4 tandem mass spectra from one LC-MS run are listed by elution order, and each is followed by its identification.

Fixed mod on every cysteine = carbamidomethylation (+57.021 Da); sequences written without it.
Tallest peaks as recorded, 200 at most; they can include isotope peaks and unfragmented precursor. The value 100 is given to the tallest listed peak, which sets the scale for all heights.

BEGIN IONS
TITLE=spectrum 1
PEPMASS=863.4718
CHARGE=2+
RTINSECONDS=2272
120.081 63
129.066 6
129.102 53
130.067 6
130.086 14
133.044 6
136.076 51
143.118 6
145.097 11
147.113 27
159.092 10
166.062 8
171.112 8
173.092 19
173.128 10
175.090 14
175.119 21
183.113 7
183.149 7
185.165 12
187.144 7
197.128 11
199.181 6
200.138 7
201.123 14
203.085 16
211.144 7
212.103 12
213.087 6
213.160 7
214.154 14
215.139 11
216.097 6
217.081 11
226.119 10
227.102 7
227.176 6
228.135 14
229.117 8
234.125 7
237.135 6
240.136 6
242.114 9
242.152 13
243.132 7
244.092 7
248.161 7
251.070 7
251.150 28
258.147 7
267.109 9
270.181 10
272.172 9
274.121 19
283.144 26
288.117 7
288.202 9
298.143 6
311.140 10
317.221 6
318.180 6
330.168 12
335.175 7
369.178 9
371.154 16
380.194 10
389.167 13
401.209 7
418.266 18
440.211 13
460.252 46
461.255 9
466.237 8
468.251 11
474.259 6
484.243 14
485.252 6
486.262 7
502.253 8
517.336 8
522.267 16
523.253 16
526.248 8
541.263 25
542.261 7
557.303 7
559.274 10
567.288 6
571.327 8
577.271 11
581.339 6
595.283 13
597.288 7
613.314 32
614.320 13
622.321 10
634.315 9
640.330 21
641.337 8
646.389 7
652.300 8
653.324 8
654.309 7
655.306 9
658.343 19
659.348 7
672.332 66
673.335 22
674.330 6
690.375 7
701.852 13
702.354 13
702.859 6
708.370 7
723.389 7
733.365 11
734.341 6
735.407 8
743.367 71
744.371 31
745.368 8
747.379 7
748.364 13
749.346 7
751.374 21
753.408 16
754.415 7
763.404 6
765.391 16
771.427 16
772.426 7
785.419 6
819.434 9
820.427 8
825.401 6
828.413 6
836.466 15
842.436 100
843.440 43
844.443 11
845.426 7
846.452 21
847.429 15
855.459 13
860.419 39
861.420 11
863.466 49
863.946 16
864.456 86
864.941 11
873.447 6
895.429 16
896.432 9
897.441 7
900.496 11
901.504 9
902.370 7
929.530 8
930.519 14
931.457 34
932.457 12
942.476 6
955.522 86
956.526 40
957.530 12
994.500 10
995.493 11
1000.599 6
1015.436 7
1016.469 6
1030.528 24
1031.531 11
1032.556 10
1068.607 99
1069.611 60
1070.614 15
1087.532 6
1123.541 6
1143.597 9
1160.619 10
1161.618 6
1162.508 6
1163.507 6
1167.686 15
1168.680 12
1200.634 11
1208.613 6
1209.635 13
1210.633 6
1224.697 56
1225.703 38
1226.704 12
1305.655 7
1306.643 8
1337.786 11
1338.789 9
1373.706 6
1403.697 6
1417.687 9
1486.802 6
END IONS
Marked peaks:
175.119: y1
272.172: y2
460.252: y4
672.332: y6
743.367: y7
842.436: y8
955.522: y9
1068.607: y10
1167.686: y11
1224.697: y12
1337.786: y13
173.092: b2
389.167: b4
502.253: b5
559.274: b6
658.343: b7
771.427: b8
655.306: y6-NH3
825.401: y8-NH3
242.114: b3-H2O
371.154: b4-H2O
484.243: b5-H2O
541.263: b6-H2O
640.330: b7-H2O
753.408: b8-H2O
145.097: a2
474.259: a5
143.118: int. LG-CO
171.112: int. LG
185.165: int. VL-CO
199.181: int. LI-CO
213.087: int. PD
213.160: int. VL
215.139: int. EL-CO
217.081: int. SE
227.176: int. LI
243.132: int. EL
270.181: int. LGV
288.117: int. ASE
330.168: int. SEL
461.255: y4 M+1
641.337: b7-H2O M+1
659.348: b7 M+1
673.335: y6 M+1
744.371: y7 M+1
745.368: y7 M+2
754.415: b8-H2O M+1
772.426: b8 M+1
843.440: y8 M+1
844.443: y8 M+2
956.526: y9 M+1
957.530: y9 M+2
1069.611: y10 M+1
1070.614: y10 M+2
1168.680: y11 M+1
1225.703: y12 M+1
1226.704: y12 M+2
1338.789: y13 M+1
Proposed peptide: TASELGVLIVAPDTSPR, almost certain
Modified residues: none | Elemental formula: C75H128N20O26 | Cleavages seen: 12 of 16 | Neutral mass: 1724.929 Da

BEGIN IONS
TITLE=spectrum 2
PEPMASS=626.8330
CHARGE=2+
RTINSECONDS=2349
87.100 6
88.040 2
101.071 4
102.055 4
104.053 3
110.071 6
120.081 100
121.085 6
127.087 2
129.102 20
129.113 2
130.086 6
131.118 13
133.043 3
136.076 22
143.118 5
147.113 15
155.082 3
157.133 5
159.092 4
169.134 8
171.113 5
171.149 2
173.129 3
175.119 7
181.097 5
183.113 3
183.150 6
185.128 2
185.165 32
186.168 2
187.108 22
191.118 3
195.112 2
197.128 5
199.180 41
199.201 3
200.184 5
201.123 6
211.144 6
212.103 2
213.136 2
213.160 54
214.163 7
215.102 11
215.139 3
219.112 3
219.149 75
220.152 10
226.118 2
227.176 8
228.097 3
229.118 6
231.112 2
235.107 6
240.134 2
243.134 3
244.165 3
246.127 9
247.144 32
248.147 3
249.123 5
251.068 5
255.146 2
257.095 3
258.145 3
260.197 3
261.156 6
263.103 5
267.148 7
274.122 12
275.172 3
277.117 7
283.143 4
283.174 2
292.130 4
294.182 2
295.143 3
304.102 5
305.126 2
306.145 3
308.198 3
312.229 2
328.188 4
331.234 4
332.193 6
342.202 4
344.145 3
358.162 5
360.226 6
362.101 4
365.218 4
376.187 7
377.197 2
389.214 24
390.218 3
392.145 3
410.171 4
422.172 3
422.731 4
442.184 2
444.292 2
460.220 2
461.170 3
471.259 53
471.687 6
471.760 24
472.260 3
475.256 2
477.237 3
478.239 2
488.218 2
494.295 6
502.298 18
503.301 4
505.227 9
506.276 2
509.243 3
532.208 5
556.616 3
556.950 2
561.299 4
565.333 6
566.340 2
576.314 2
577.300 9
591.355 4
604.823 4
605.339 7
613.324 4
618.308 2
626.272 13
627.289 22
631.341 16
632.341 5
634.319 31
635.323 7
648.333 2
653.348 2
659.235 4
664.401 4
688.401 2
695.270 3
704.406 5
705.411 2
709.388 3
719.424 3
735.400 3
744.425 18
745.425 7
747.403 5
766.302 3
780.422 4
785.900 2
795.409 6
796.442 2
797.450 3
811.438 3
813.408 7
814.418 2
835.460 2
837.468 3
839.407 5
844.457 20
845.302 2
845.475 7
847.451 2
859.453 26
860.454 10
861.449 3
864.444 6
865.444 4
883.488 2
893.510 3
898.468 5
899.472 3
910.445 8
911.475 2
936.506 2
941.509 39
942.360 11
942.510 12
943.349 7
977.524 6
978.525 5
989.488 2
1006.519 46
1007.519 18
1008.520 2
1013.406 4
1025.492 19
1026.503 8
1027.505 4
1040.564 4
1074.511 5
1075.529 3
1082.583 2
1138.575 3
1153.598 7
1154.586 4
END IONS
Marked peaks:
147.113: y1
275.172: y2
332.193: y3
389.214: y4
502.298: y5
631.341: y6
744.425: y7
859.453: y8
1006.519: y9
1153.598: y10
577.300: y10^2+
247.144: b2
509.243: b4
864.444: b7
129.102: y1-H2O
130.086: y1-NH3
258.145: y2-NH3
989.488: y9-NH3
219.149: a2
358.162: int. DIE
376.187: int. FDI
410.171: int. FFD
505.227: int. FDIE
88.040: Imm-D
101.071: Imm-Q
102.055: Imm-E
120.081: Imm-F
121.085: Imm-F M+1
220.152: a2 M+1
248.147: b2 M+1
390.218: y4 M+1
503.301: y5 M+1
632.341: y6 M+1
745.425: y7 M+1
860.454: y8 M+1
861.449: y8 M+2
865.444: b7 M+1
1007.519: y9 M+1
1008.520: y9 M+2
Proposed peptide: VFFDIEIGGQK, almost certain
Modified residues: none | Elemental formula: C59H89N13O17 | Cleavages seen: 10 of 10 | Protein: peptidylprolyl isomerase (pdam_00014048, A0A3M6TUJ7) | Protein positions: 30-40 | Neutral mass: 1251.651 Da

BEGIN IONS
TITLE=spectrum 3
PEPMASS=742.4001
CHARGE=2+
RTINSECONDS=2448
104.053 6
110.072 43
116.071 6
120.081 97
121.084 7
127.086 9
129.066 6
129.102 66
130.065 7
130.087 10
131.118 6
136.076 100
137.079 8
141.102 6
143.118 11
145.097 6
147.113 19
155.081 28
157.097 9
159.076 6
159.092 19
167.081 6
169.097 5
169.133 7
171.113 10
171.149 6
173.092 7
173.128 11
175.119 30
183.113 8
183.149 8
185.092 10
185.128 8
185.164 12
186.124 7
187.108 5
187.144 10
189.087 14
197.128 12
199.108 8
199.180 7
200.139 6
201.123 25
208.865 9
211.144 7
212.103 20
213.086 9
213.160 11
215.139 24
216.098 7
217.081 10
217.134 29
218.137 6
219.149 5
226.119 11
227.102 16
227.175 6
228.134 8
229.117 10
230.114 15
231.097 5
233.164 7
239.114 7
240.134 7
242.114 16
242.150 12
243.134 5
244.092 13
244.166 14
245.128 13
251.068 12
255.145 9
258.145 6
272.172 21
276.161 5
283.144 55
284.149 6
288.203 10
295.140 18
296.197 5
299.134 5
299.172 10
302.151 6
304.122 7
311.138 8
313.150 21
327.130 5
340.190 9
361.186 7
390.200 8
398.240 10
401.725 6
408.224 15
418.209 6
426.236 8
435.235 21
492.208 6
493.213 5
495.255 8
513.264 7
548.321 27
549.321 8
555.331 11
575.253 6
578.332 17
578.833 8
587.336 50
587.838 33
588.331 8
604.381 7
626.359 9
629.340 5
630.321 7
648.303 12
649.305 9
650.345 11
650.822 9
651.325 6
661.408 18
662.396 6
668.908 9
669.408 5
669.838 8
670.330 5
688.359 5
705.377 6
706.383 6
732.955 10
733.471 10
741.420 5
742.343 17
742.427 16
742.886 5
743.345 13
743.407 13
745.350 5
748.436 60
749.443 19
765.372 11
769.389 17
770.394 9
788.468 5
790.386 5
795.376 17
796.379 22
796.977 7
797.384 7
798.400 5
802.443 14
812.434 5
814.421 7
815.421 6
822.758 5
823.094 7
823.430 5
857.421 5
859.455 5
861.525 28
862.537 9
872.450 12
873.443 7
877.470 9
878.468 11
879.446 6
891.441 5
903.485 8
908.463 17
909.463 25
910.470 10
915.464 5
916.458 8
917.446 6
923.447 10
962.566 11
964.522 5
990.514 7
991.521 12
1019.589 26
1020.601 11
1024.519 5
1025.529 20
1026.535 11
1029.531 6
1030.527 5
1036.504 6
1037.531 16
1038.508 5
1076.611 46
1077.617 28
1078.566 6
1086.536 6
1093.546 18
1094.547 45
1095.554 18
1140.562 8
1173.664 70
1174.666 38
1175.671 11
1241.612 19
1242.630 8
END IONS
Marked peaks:
175.119: y1
272.172: y2
435.235: y3
548.321: y4
661.408: y5
748.436: y6
861.525: y7
962.566: y8
1019.589: y9
1076.611: y10
1173.664: y11
587.336: y11^2+
311.138: b2
255.145: y2-NH3
418.209: y3-NH3
578.332: y11-H2O^2+
283.144: a2
212.103: int. PGG
216.098: int. GGT
302.151: int. FPG
313.150: int. PGGT
426.236: int. PGGTL
513.264: int. PGGTLS
120.081: Imm-F
136.076: Imm-Y
121.084: Imm-F M+1
137.079: Imm-Y M+1
284.149: a2 M+1
549.321: y4 M+1
578.833: y11-H2O^2+ M+1
587.838: y11^2+ M+1
749.443: y6 M+1
1020.601: y9 M+1
1077.617: y10 M+1
1174.666: y11 M+1
1175.671: y11 M+2
Proposed peptide: YFPGGTLSIIYPR, almost certain
Modified residues: none | Elemental formula: C72H106N16O18 | Cleavages seen: 11 of 12 | Protein: Uncharacterized protein (PMEA_00028557, A0AAU9VZM7) | Protein positions: 1737-1749 | Neutral mass: 1482.786 Da
Probable co-eluting peptide: SEQDFIDFLNEK, charge 2, m/z 742.85; its peaks: y1 147.113, b2 217.081, y3 390.200, y7 878.468, y8 1025.529, y9 1140.562

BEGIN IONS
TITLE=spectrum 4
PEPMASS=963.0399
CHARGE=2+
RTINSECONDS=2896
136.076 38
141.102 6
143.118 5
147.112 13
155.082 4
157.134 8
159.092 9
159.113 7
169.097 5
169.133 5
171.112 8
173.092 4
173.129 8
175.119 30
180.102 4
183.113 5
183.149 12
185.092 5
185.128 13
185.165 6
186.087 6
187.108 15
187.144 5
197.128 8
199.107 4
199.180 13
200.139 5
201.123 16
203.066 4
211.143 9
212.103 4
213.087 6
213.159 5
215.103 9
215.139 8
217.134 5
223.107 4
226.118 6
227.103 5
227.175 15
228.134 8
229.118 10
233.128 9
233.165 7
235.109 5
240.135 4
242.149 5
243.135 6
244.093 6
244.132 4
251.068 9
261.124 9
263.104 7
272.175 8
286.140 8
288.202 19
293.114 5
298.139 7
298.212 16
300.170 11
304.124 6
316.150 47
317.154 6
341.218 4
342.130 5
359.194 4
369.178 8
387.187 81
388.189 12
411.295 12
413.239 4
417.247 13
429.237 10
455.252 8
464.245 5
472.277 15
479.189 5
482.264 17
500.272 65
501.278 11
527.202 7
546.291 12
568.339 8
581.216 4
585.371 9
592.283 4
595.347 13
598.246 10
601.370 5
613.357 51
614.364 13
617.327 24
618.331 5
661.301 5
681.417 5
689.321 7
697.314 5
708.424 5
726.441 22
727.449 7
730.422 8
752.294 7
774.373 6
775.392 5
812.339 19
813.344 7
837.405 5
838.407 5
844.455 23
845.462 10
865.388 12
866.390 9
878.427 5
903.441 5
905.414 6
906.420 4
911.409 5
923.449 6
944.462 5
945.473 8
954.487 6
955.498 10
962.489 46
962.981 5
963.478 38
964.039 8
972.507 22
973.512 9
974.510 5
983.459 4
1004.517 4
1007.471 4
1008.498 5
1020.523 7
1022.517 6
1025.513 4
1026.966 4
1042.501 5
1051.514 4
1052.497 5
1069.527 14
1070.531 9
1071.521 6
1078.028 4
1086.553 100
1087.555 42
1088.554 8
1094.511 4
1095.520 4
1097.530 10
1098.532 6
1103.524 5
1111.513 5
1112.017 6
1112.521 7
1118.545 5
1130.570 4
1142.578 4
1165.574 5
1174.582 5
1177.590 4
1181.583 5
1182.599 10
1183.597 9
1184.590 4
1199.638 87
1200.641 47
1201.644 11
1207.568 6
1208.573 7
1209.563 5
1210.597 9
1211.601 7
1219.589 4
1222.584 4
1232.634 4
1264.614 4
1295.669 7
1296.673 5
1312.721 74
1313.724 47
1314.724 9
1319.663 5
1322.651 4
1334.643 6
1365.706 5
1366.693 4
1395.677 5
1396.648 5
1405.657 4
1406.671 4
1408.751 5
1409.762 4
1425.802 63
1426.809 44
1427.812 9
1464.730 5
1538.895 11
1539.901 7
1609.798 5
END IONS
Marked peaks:
175.119: y1
288.202: y2
417.247: y3
546.291: y4
617.327: y5
844.455: y7
972.507: y8
1086.553: y9
1199.638: y10
1312.721: y11
1425.802: y12
1538.895: y13
203.066: b2
316.150: b3
387.187: b4
500.272: b5
613.357: b6
726.441: b7
1069.527: y9-NH3
1182.599: y10-NH3
298.139: b3-H2O
369.178: b4-H2O
482.264: b5-H2O
595.347: b6-H2O
708.424: b7-H2O
359.194: a4
472.277: a5
157.134: int. IA-CO
185.128: int. IA
199.180: int. IL-CO
200.139: int. IN-CO
201.123: int. DI-CO
215.139: int. EI-CO
227.175: int. IL
228.134: int. IN
229.118: int. DI
243.135: int. EI
298.212: int. IAI
341.218: int. LIN
411.295: int. IAIL
413.239: int. DIAI
317.154: b3 M+1
388.189: b4 M+1
501.278: b5 M+1
614.364: b6 M+1
618.331: y5 M+1
727.449: b7 M+1
845.462: y7 M+1
973.512: y8 M+1
974.510: y8 M+2
1070.531: y9-NH3 M+1
1087.555: y9 M+1
1088.554: y9 M+2
1183.597: y10-NH3 M+1
1184.590: y10-NH3 M+2
1200.641: y10 M+1
1201.644: y10 M+2
1313.724: y11 M+1
1314.724: y11 M+2
1426.809: y12 M+1
1427.812: y12 M+2
1539.901: y13 M+1
Proposed peptide: SDIAILLINQNIAEEIR, almost certain
Modified residues: none | Elemental formula: C84H145N23O28 | Cleavages seen: 14 of 16 | Neutral mass: 1924.065 Da

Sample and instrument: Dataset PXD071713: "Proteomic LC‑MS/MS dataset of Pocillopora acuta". The biological source of the sample is Pocillopora acuta. Conditions of this sample: material: whole larvae (pool of 10); time: stage 4 settler. Proteins were digested with trypsin. Instrument = Q Exactive HF; fragmentation = HCD.